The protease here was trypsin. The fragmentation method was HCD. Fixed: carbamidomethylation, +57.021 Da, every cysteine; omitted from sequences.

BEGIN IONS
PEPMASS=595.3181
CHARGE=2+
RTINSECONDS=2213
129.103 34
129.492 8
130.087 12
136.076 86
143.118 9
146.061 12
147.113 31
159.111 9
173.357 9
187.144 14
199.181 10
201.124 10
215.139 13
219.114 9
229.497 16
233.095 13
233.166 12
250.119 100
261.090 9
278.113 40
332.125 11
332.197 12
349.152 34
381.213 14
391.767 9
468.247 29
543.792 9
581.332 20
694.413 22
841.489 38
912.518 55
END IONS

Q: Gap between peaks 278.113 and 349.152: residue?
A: Peak-to-peak difference 71.039; matches alanine (A), residue mass 71.037.

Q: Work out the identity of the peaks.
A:
  147.113 y1
  381.213 y3
  468.247 y4
  581.332 y5
  694.413 y6
  841.489 y7
  912.518 y8
  278.113 b2
  349.152 b3
  129.103 y1-H2O
  130.087 y1-NH3
  261.090 b2-NH3
  332.125 b3-NH3
  250.119 a2
  201.124 internal LS
  219.114 internal AF
  332.197 internal AFI
  136.076 immonium Y

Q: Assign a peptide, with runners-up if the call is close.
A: {"NYAFILSSFK": 0.99}

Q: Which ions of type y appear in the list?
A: y1, y3, y4, y5, y6, y7 and y8.

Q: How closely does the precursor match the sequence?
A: Expected m/z 595.3162; deviation +3.1 ppm.

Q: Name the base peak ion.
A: The signal at m/z 250.119 is annotated a2: the first 2 residues (NY), charge 1+, minus CO.